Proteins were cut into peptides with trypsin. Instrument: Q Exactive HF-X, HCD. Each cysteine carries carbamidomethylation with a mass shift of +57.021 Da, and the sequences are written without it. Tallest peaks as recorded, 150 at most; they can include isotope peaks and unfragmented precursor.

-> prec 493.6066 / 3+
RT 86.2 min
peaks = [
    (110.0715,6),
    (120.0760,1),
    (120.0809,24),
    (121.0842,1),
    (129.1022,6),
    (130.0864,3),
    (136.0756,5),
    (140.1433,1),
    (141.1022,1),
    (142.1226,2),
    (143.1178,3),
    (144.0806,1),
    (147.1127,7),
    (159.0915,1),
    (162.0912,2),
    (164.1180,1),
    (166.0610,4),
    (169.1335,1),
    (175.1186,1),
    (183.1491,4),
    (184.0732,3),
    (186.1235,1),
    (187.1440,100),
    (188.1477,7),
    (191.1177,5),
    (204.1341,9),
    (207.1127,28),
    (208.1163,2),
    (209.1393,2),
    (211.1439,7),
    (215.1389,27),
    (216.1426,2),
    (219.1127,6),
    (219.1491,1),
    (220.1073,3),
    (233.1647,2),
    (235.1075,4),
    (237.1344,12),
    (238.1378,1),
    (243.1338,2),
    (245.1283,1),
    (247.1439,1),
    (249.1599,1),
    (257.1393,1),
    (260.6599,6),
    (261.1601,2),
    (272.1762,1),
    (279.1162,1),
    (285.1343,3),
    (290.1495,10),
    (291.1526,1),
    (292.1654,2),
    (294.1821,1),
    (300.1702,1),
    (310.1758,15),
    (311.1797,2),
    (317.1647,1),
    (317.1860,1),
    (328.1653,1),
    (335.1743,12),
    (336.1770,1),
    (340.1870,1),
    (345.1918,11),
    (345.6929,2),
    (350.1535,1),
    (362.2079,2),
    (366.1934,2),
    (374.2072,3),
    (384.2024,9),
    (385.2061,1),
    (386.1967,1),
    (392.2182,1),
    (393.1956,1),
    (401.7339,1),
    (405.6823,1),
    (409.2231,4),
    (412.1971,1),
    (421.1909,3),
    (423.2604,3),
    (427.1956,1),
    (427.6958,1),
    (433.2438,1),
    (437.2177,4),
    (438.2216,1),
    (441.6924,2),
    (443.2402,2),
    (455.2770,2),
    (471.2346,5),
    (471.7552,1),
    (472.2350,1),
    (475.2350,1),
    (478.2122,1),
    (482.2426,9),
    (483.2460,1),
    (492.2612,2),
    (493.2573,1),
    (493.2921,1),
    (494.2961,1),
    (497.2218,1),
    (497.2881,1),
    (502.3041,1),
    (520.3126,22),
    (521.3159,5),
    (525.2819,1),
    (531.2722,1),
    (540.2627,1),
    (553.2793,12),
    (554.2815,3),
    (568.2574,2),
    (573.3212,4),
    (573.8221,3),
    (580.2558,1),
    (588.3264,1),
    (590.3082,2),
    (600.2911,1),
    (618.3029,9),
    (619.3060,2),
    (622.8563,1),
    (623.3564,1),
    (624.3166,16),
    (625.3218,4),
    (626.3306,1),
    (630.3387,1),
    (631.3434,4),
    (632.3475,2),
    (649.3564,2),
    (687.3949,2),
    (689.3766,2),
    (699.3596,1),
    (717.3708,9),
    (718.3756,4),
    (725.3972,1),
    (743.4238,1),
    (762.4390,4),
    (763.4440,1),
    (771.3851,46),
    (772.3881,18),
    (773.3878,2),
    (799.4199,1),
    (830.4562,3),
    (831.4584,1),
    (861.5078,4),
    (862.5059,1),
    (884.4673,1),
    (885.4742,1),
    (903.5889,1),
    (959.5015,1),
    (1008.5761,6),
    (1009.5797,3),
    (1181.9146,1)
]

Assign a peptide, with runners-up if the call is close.
SFVHFVLEPLYK
P(correct): 0.99

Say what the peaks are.
110.0715	H immonium
120.0809	F immonium
121.0842	F immonium M+1
129.1022	y1-H2O
130.0864	y1-NH3
136.0756	Y immonium
147.1127	y1
207.1127	a2
208.1163	a2 M+1
235.1075	b2
260.6599	y4²⁺
261.1601	y4²⁺ M+1
292.1654	y2-H2O
310.1758	y2
311.1797	y2 M+1
340.1870	LEP internal
374.2072	PLY internal
384.2024	FVH internal
385.2061	FVH internal M+1
423.2604	y3
443.2402	a4
471.2346	b4
472.2350	b4 M+1
497.2881	HFVL internal
502.3041	y4-H2O
520.3126	y4
521.3159	y4 M+1
531.2722	FVHF internal
573.3212	y9²⁺
573.8221	y9²⁺ M+1
590.3082	a5
600.2911	b5-H2O
618.3029	b5
619.3060	b5 M+1
622.8563	y10²⁺
623.3564	y10²⁺ M+1
631.3434	y5-H2O
632.3475	y5-H2O M+1
649.3564	y5
689.3766	a6
699.3596	b6-H2O
717.3708	b6
718.3756	b6 M+1
762.4390	y6
763.4440	y6 M+1
830.4562	b7
831.4584	b7 M+1
861.5078	y7
862.5059	y7 M+1
959.5015	b8
1008.5761	y8
1009.5797	y8 M+1
Looks chimeric with: TLFAAFMGK (2+, m/z 493.26): y2 204.1341, b2 215.1389, y3 335.1743, b3 362.2079, b4 433.2438, y4 482.2426, y5 553.2793, y6 624.3166, y7 771.3851, y8 884.4673